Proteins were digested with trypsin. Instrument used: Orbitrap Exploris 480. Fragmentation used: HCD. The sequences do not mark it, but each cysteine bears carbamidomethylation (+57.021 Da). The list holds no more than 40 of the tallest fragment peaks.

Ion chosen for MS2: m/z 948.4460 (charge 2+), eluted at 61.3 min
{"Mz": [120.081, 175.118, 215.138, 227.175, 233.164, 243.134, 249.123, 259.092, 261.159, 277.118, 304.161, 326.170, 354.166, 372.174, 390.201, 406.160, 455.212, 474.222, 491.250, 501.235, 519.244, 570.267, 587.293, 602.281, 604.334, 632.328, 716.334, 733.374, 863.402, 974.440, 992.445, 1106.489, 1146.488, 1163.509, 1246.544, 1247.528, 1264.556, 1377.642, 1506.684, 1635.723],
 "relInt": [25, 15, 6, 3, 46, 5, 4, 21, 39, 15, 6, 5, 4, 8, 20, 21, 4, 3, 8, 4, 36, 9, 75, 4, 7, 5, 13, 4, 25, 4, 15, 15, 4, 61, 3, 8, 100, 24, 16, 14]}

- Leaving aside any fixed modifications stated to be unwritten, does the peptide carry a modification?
  No modification to report.

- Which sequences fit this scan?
  LFEEITGNEFEPWER (0.99)

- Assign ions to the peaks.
  120.081  imm. F
175.118  y1
215.138  IT internal
233.164  a2
243.134  EI internal
249.123  FE-CO internal
259.092  EE internal
261.159  b2
277.118  FE internal
304.161  y2
354.166  EEI-H2O internal
372.174  EEI internal
390.201  b3
406.160  FEE internal
491.250  a4
501.235  b4-H2O
519.244  b4
570.267  y4-NH3
587.293  y4
604.334  a5
632.328  b5
716.334  y5
733.374  b6
863.402  y6
974.440  y7-H2O
992.445  y7
1106.489  y8
1146.488  y9-NH3
1163.509  y9
1246.544  y10-H2O
1247.528  y10-NH3
1264.556  y10
1377.642  y11
1506.684  y12
1635.723  y13

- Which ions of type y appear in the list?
  y1, y2, y4, y5, y6, y7, y8, y9, y10, y11, y12 and y13.

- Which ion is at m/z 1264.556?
  What appears at m/z 1264.556 is y10, namely the last 10 residues (TGNEFEPWER), charge 1+.